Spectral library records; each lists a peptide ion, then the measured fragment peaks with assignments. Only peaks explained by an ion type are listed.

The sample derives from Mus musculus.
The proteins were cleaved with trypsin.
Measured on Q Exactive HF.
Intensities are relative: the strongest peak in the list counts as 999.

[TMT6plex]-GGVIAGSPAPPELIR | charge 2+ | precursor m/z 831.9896
m=158.09 h=27 [y1-NH3]
m=169.10 h=68 [internal-PA]
m=175.12 h=373 [y1]
m=185.09 h=29 [internal-SP]
m=195.11 h=28 [internal-PP]
m=199.11 h=54 [internal-PE-CO]
m=227.10 h=63 [internal-PE]
m=230.17 h=999 [intact tag]
m=259.20 h=52 [a1]
m=271.18 h=25 [y2-NH3]
m=287.19 h=110 [b1]
m=316.22 h=78 [a2]
m=324.16 h=249 [internal-PPE]
m=340.19 h=108 [internal-PEL]
m=344.21 h=310 [b2]
m=401.29 h=142 [y3]
m=415.29 h=487 [a3]
m=437.24 h=178 [internal-PPEL]
m=443.28 h=628 [b3]
m=528.37 h=68 [a4]
m=550.32 h=82 [internal-PPELI]
m=556.37 h=320 [b4]
m=627.40 h=221 [b5]
m=684.42 h=190 [b6]
m=707.41 h=267 [y6-NH3]
m=724.43 h=168 [y6]
m=743.46 h=104 [a7]
m=753.45 h=110 [b7-H2O]
m=771.46 h=240 [b7]
m=892.53 h=184 [y8]
m=911.55 h=80 [a9]
m=939.55 h=257 [b9]
m=979.56 h=27 [y9]
m=1107.62 h=197 [y11]
m=1220.70 h=148 [y12]
m=1319.76 h=27 [y13]
m=1376.79 h=25 [y14]
Confidence: 99%

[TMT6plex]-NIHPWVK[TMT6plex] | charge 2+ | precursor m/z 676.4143
m=230.17 h=999 [intact tag]
m=235.12 h=41 [internal-HP]
m=256.14 h=35 [internal-PW-CO]
m=284.14 h=111 [internal-PW]
m=316.22 h=203 [a1]
m=344.21 h=936 [b1]
m=376.28 h=590 [y1]
m=429.30 h=265 [a2]
m=457.30 h=294 [b2]
m=475.34 h=164 [y2]
m=566.36 h=115 [a3]
m=577.33 h=54 [b3-NH3]
m=594.36 h=167 [b3]
m=661.42 h=99 [y3]
m=758.48 h=328 [y4]
Confidence: 99%

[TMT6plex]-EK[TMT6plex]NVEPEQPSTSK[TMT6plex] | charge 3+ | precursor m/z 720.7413
m=185.09 h=26 [internal-PS]
m=199.11 h=76 [internal-EP-CO]
m=227.10 h=130 [internal-EP]
m=230.17 h=999 [intact tag]
m=331.22 h=204 [a1]
m=355.16 h=130 [internal-PEQ]
m=359.21 h=450 [b1]
m=376.28 h=317 [y1]
m=415.76 h=185 [b3++]
m=429.75 h=41 [y6-H2O++]
m=463.31 h=207 [y2]
m=465.29 h=144 [b4++]
m=529.82 h=397 [b5++]
m=564.36 h=163 [y3]
m=578.34 h=111 [b6++]
m=642.86 h=143 [b7++]
m=651.39 h=204 [y4]
m=706.89 h=63 [b8++]
m=748.44 h=484 [y5]
m=830.51 h=132 [b3]
m=859.47 h=84 [y6-NH3]
m=901.50 h=51 [y12++]
m=901.58 h=101 [a4]
m=929.58 h=77 [b4]
m=1030.63 h=63 [a5]
m=1058.62 h=182 [b5]
m=1102.59 h=67 [y8]
Confidence: 99%

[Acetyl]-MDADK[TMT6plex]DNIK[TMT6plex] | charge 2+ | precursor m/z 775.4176
m=146.06 h=15 [a1]
m=174.06 h=20 [b1]
m=230.17 h=999 [intact tag]
m=289.09 h=41 [b2]
m=376.28 h=349 [y1]
m=489.36 h=74 [y2]
m=538.35 h=139 [y5++]
m=586.38 h=15 [y3-NH3]
m=603.40 h=156 [y3]
m=631.38 h=96 [y7++]
m=659.36 h=40 [internal-DADK[TMT6plex]]
m=718.43 h=83 [y4]
m=832.41 h=23 [b5]
m=947.43 h=105 [b6]
m=1033.49 h=18 [a7]
m=1061.48 h=94 [b7]
m=1146.57 h=41 [a8]
m=1174.56 h=16 [b8]
Confidence: 99%

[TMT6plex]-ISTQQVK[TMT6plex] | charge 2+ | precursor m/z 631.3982
m=230.11 h=14 [internal-TQ]
m=230.17 h=999 [intact tag]
m=257.12 h=35 [internal-QQ]
m=315.26 h=223 [a1]
m=343.25 h=161 [b1]
m=376.28 h=289 [y1]
m=430.29 h=110 [b2]
m=445.20 h=35 [internal-STQQ]
m=475.34 h=135 [y2]
m=503.34 h=33 [a3]
m=513.32 h=27 [b3-H2O]
m=531.33 h=72 [b3]
m=585.39 h=12 [y3-H2O]
m=586.38 h=27 [y3-NH3]
m=603.40 h=69 [y3]
m=622.89 h=15 [precursor-NH3++]
m=641.38 h=15 [b4-H2O]
m=659.39 h=126 [b4]
m=714.44 h=33 [y4-NH3]
m=731.46 h=45 [y4]
m=759.46 h=55 [a5]
m=787.45 h=144 [b5]
m=832.51 h=33 [y5]
m=858.53 h=12 [a6]
m=886.52 h=48 [b6]
m=919.54 h=124 [y6]
Confidence: 99%

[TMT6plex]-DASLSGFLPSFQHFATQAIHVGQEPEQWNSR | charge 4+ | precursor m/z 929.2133
m=120.08 h=999 [imm(F)]
m=157.10 h=123 [internal-VG]
m=158.09 h=66 [y1-NH3]
m=167.08 h=98 [internal-PS-H2O]
m=175.12 h=91 [y1]
m=185.09 h=68 [internal-PS]
m=209.14 h=72 [internal-HV-CO]
m=230.17 h=449 [intact tag]
m=237.13 h=79 [internal-HV]
m=257.14 h=71 [internal-HF-CO]
m=285.13 h=82 [internal-HF]
m=345.20 h=81 [b1]
m=416.23 h=83 [b2]
m=503.27 h=131 [b3]
m=616.35 h=225 [b4]
m=690.33 h=119 [y5]
m=703.38 h=237 [b5]
m=732.41 h=102 [a6]
m=742.39 h=122 [b6-H2O]
m=760.40 h=767 [b6]
m=808.92 h=76 [b13++]
m=879.48 h=120 [a7]
m=907.47 h=715 [b7]
m=916.43 h=559 [y7]
m=959.49 h=77 [b16-H2O++]
m=1020.56 h=392 [b8]
m=1213.52 h=85 [y10-NH3]
m=1230.55 h=578 [y10]
m=1329.62 h=212 [y11]
m=1330.62 h=230 [y11 isotope]
m=1466.68 h=246 [y12]
m=1579.77 h=118 [y13]
Confidence: 99%